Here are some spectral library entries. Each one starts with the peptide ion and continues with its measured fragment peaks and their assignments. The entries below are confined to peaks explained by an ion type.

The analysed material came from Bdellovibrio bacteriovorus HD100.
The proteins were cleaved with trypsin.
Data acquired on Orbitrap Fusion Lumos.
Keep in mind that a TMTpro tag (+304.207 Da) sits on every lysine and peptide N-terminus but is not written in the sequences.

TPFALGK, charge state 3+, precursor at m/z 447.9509
120.080; 999 [F immonium]
305.214; 51 [whole tag]
406.261; 270 [b_1]
451.319; 52 [y_1]
508.341; 234 [y_2]
621.426; 39 [y_3]
622.387; 34 [a_3]
650.383; 135 [b_3]
692.461; 22 [y_4]
693.423; 27 [a_4]
721.418; 93 [b_4]
Confidence: 98%

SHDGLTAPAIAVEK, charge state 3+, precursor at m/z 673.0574
169.097; 163 [int(AP)]
282.181; 124 [int(PAI)]
322.669; 164 [b_3^2]
351.180; 494 [b_4^2]
353.218; 147 [int(APAI)]
392.246; 47 [b_1]
407.722; 193 [b_5^2]
449.240; 999 [b_6-H2O^2]
451.319; 300 [y_1]
458.246; 217 [b_6^2]
484.759; 477 [b_7-H2O^2]
493.764; 366 [b_7^2]
529.306; 52 [b_2]
533.285; 104 [b_8-H2O^2]
542.291; 123 [b_8^2]
562.351; 70 [y_2-H2O]
568.804; 46 [b_9-H2O^2]
577.809; 368 [b_9^2]
580.362; 501 [y_2]
634.350; 47 [b_10^2]
644.332; 98 [b_3]
679.430; 369 [y_3]
701.354; 88 [b_4]
750.467; 459 [y_4]
786.443; 67 [a_5]
814.437; 135 [b_5]
863.550; 98 [y_5]
897.474; 122 [b_6-H2O]
915.485; 110 [b_6]
934.587; 59 [y_6]
968.510; 103 [b_7-H2O]
986.520; 190 [b_7]
1031.641; 146 [y_7]
Confidence: 99%

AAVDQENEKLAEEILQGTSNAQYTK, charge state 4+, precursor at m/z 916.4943
305.214; 82 [whole tag]
447.288; 154 [b_2]
451.318; 572 [y_1]
546.356; 155 [b_3]
552.367; 802 [y_2]
661.385; 207 [b_4]
715.429; 884 [y_3]
789.437; 166 [b_5]
797.440; 500 [b_9^2]
826.466; 111 [y_4-NH3]
843.486; 364 [y_4]
853.979; 383 [b_10^2]
889.494; 230 [b_11^2]
889.998; 361 [b_11^2 iso1]
914.523; 143 [y_5]
918.484; 113 [b_6]
954.016; 260 [b_12^2]
1018.540; 714 [b_13^2]
1019.041; 999 [b_13^2 iso1]
1028.568; 100 [y_6]
1075.085; 429 [b_14^2]
1075.583; 785 [b_14^2 iso1]
1131.627; 215 [b_15^2]
1132.124; 428 [b_15^2 iso1]
1195.661; 92 [b_16^2]
1273.659; 83 [y_9]
Confidence: 99%

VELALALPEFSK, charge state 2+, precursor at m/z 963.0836
404.283; 360 [b_1]
533.325; 433 [b_2]
646.410; 415 [b_3]
830.534; 456 [b_5]
901.566; 999 [b_6]
911.517; 999 [y_5]
1024.609; 356 [y_6]
Confidence: 99%

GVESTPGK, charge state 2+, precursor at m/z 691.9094
305.215; 188 [whole tag]
362.235; 184 [b_1]
451.319; 503 [y_1]
461.305; 198 [b_2]
590.347; 287 [b_3]
605.394; 999 [y_3]
706.443; 126 [y_4]
750.431; 128 [a_5]
760.417; 158 [b_5-H2O]
778.426; 412 [b_5]
793.481; 96 [y_5]
Confidence: 99%